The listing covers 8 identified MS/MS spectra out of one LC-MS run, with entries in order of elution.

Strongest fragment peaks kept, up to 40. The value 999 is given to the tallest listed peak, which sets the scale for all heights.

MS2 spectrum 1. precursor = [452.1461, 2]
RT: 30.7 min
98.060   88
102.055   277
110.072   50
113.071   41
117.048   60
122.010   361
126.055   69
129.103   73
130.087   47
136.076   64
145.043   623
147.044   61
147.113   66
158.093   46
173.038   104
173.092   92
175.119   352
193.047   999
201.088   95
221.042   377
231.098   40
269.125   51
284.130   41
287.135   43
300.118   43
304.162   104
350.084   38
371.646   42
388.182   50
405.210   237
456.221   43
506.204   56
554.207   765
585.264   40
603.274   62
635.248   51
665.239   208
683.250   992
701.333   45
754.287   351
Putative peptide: C[+45.9877]AEC[+45.9877]TER
Reliability: 90%
Fragment assignments:
193.047  a2
683.250  y5
554.207  y4
221.042  b2
122.010  a1
175.119  y1
754.287  y6
102.055  E immonium
405.210  y3
665.239  y5-H2O
304.162  y2
201.088  int. AE
173.092  int. AE-CO
388.182  y3-NH3
158.093  y1-NH3
287.135  y2-NH3
231.098  int. TE
350.084  b3

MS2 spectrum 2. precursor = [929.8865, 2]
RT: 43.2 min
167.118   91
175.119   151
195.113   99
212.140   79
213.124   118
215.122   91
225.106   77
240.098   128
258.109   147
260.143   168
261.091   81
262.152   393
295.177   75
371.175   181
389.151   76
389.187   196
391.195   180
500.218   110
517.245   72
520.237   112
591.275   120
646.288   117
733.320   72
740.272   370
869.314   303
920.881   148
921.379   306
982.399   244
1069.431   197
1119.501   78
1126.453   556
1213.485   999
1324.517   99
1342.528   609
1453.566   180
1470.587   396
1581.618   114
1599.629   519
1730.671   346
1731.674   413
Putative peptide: KMEQESGSLEC[+45.9877]AEESR
Reliability: 90%
Fragment assignments:
1213.485  y11
1342.528  y12
1126.453  y10
1599.629  y14
1731.674  y15 M+1
1470.587  y13
262.152  y2
740.272  y6
1730.671  y15
921.379  p-NH3++
869.314  y7
982.399  y8
1069.431  y9
389.187  b3
371.175  b3-H2O
391.195  y3
1453.566  y13-NH3
260.143  b2
175.119  y1
920.881  p-H2O++
258.109  int. EQ
240.098  int. EQ-H2O
591.275  y5
646.288  b5
1581.618  y14-H2O
520.237  y4
500.218  b4-NH3
1324.517  y12-H2O
261.091  int. ME
1119.501  b10
389.151  int. MEQ
733.320  b6
517.245  b4

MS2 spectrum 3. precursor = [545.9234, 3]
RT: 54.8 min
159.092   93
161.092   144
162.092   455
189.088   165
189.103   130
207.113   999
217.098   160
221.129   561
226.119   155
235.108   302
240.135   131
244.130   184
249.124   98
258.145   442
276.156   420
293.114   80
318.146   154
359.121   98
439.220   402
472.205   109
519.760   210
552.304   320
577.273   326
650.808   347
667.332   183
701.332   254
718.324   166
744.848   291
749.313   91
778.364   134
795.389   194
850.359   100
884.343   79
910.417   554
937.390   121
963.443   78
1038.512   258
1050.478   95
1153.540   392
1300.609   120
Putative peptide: FSTFDKDQDLYEK
Reliability: 99%
Modifications: none; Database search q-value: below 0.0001; Order not fixed by the main ion series: E12-K13
Fragment assignments:
207.113  a2
221.129  int. TF-CO
910.417  y7
258.145  y2-H2O
276.156  y2
439.220  y3
1153.540  y9
650.808  y10++
577.273  y9++
552.304  y4
235.108  b2
744.848  y12++
1038.512  y8
701.332  y11++
519.760  y8++
795.389  y6
244.130  int. DK
667.332  y5
189.088  int. ST
217.098  b2-H2O
318.146  b3-H2O
161.092  int. ST-CO
778.364  y6-NH3
1300.609  y10
472.205  int. DQDL
249.124  int. TF
359.121  int. DQD
293.114  int. YE

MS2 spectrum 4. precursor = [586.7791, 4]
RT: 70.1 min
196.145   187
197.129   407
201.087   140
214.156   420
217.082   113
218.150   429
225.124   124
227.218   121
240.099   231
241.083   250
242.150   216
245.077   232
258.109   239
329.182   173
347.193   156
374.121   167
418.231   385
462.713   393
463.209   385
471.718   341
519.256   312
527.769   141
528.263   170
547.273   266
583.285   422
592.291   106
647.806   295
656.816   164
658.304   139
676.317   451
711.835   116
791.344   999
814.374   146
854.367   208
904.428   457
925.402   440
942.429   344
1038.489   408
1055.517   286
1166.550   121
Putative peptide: QIEDDRNALQEQLDEEAEAK
Reliability: 99%
Modifications: none; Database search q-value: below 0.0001; Order not fixed by the main ion series: Q1-I2, E3-A8, A19-K20
Fragment assignments:
791.344  y7
904.428  y8
676.317  y6
925.402  b8-NH3
218.150  y2
583.285  b10-H2O++
214.156  a2
1038.489  b9-NH3
462.713  b8-H2O++
463.209  b8-NH3++
418.231  y4
942.429  b8
471.718  b8++
519.256  b9-H2O++
647.806  b11-H2O++
1055.517  b9
547.273  y5
258.109  int. QE
245.077  int. ED
240.099  int. QE-H2O
242.150  b2
854.367  b7-NH3
329.182  y3-H2O
528.263  b9++
374.121  int. DEE
656.816  b11++
347.193  y3
201.087  int. EA
658.304  y6-H2O
225.124  b2-NH3
1166.550  b10-NH3
711.835  b12-H2O++
217.082  int. ED-CO
592.291  b10++

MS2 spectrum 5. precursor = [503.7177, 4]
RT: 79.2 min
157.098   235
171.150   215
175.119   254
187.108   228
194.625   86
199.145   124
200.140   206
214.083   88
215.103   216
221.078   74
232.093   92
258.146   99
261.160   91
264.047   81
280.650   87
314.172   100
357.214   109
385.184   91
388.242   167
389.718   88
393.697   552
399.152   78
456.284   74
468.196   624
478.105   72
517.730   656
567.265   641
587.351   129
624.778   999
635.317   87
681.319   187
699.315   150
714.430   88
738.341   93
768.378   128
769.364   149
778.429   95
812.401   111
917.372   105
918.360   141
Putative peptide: GVSGSC[+45.9877]NIDVVC[+45.9877]PEGDGRR
Reliability: 90%
Fragment assignments:
624.778  y11++
517.730  y9++
567.265  y10++
468.196  y8++
393.697  y7++
175.119  y1
157.098  b2
187.108  int. VS
215.103  int. DV
681.319  y12++
388.242  y3
769.364  y7-NH3
918.360  y8-NH3
768.378  y7-H2O
917.372  y8-H2O
314.172  int. DVV
738.341  y13++
232.093  int. SGS
385.184  y7-NH3++
214.083  int. SGS-H2O
280.650  y5++
194.625  y3++
264.047  int. C[+45.9877]N
399.152  int. PEGD
Probably mixed in: VVSAVLQLGNM[+15.9949]SFK (3+), giving b2 199.145, b4 357.214, b5 456.284, y6 699.315, y7 812.401

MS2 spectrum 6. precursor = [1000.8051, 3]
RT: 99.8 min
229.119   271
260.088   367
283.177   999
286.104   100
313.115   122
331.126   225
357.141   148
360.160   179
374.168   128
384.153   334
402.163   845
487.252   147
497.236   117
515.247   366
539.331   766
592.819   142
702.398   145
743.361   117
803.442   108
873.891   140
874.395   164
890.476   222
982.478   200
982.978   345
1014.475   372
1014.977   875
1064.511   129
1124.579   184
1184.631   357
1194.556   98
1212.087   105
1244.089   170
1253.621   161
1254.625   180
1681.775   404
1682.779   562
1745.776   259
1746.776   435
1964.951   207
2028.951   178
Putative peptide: SGDAAIVEMVPGKPM[+15.9949]C[+45.9877]VESFSTYPPLGR
Reliability: 90%
Fragment assignments:
283.177  int. PGK
1014.977  y18++ M+1
402.163  b5
539.331  y5
1682.779  y15-CH4SO M+1
1746.776  y15 M+1
1681.775  y15-CH4SO
1014.475  y18++
260.088  b3
515.247  b6
982.978  y18-CH4SO++ M+1
384.153  b5-H2O
229.119  int. VE
1745.776  y15
331.126  b4
890.476  y8
982.478  y18-CH4SO++
1124.579  y10
1254.625  y11 M+1
360.160  int. VEM
874.395  b9
1253.621  y11
487.252  a6
702.398  y6
374.168  a5
313.115  b4-H2O
743.361  b8
497.236  b6-H2O
803.442  y7

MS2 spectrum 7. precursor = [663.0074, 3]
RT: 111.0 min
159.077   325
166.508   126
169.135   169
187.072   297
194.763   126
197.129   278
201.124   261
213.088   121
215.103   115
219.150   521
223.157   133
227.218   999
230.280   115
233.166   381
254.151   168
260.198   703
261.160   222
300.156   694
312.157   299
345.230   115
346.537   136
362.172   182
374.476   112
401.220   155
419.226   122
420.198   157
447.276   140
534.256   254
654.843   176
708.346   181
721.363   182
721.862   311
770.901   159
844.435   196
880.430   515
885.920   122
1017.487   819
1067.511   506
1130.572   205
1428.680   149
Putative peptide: ADIFVDPVLHTAC[+45.9877]ALDIK
Reliability: 90%
Fragment assignments:
1017.487  y9
260.198  y2
300.156  b3
880.430  y8
233.166  int. IF-CO
159.077  a2
721.862  y13++ M+1
312.157  int. VDP
187.072  b2
197.129  int. PV
261.160  int. IF
1130.572  y10
844.435  y15++
362.172  int. FVD
721.363  y13++
708.346  y6
654.843  y12-H2O++
169.135  int. PV-CO
770.901  y14++
1428.680  b13
447.276  int. PVLH
213.088  int. DP
215.103  int. VD

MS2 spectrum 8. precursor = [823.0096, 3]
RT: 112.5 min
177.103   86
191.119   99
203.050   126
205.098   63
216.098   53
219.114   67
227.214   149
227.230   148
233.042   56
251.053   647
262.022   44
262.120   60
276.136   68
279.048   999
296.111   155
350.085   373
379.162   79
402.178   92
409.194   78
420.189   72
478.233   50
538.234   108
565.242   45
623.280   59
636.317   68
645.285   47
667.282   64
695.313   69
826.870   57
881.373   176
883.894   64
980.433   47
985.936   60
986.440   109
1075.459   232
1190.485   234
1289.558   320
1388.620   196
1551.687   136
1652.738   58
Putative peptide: C[+45.9877]EAFGFNTYVVDGHDVEELC[+45.9877]K
Reliability: 90%
Fragment assignments:
279.048  b2
251.053  a2
350.085  b3
1289.558  y11
1190.485  y10
1075.459  y9
1388.620  y12
881.373  y7
296.111  y2
1551.687  y13
986.440  y17++ M+1
538.234  y4
191.119  int. AF-CO
379.162  int. NTY
409.194  y3
420.189  int. GFNT
276.136  int. AFG
219.114  int. AF
883.894  y15++
667.282  y5
205.098  y3++
262.120  int. FN
985.936  y17++
1652.738  y14
826.870  y14++
216.098  int. NT
478.233  int. NTYV
645.285  y11++

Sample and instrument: In terms of species, the sample is from Danio rerio. Proteins were cut into peptides with trypsin. Which fragmentation method? HCD.